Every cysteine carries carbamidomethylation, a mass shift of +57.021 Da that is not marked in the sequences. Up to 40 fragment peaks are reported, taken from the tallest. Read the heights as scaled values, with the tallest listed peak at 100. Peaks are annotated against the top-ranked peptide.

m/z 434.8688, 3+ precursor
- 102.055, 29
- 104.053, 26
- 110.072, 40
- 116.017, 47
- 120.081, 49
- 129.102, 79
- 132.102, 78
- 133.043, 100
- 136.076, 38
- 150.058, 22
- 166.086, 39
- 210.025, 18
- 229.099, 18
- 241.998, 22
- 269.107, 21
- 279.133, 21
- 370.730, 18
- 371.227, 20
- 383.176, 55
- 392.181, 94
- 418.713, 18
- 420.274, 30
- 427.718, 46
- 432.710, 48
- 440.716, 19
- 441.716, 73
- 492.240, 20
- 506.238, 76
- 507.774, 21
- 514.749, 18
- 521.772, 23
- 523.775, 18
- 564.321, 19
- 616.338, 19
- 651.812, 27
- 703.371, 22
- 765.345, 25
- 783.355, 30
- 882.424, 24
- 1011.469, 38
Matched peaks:
ion	m/z
E immonium	102.055
M immonium	104.053
H immonium	110.072
y1	132.102
C(cam) immonium	133.043
b2	269.107
b6-H2O(2+)	383.176
b6(2+)	392.181
b7-H2O(2+)	432.710
b7(2+)	441.716
b8(2+)	506.238
b6-H2O	765.345
b6	783.355
b7	882.424
b8	1011.469
Suggested sequence: MHRQETVECL [confident, 99%]
Molecular formula: C52H87N17O18S2
Calculated mass: 1301.5856 Da
Precursor mass error: -0.8 ppm
Bond coverage: 5 of 9
Termini: one end was not made by the enzyme

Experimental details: Species sampled: Homo sapiens. Conditions of this sample: material: prefrontal cortex, sarkosyl-insoluble filament extract; clinical group: FTLD-TDP type C; extract: sarkosyl-insoluble, chymotrypsin digest; fraction: 2. The peptides result from digestion with chymotrypsin. Acquired on Q Exactive Plus with HCD.